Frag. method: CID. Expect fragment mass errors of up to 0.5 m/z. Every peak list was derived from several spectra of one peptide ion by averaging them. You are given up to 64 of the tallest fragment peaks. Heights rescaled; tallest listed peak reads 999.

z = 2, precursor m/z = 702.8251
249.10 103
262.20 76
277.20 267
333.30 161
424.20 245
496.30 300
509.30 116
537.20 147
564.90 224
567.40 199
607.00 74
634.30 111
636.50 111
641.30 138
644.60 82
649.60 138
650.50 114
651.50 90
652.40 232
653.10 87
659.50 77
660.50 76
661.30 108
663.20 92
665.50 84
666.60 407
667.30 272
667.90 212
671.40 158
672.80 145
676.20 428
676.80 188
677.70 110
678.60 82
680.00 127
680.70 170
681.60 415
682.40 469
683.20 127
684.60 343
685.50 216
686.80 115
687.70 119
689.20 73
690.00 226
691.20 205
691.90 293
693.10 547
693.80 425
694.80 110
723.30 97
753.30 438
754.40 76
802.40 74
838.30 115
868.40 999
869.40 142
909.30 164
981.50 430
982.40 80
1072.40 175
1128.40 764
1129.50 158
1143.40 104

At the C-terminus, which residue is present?
Arginine, symbol R.

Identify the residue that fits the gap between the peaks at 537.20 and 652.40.
The spacing comes out at 115.20. That corresponds to aspartate (D), residue mass 115.03.

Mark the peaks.
249.10 = a(2), 262.20 = y(2), 277.20 = b(2), 333.30 = y(3), 424.20 = b(3), 496.30 = y(4), 509.30 = a(4), 537.20 = b(4), 564.90 = y(10)++, 567.40 = y(5), 634.30 = b(5)-H2O, 652.40 = b(5), 682.40 = y(6), 693.80 = precursor-H2O++, 723.30 = b(6), 753.30 = y(7), 754.40 = y(7) 13C, 838.30 = b(7), 868.40 = y(8), 869.40 = y(8) 13C, 909.30 = b(8), 981.50 = y(9), 982.40 = y(9) 13C, 1072.40 = b(9), 1128.40 = y(10), 1129.50 = y(10) 13C, 1143.40 = b(10)

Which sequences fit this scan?
FEFLDADAYASR
Conf.: high

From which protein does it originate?
Alpha-1,2-galactosyltransferase (gma12, Q09174), residues 142 to 153.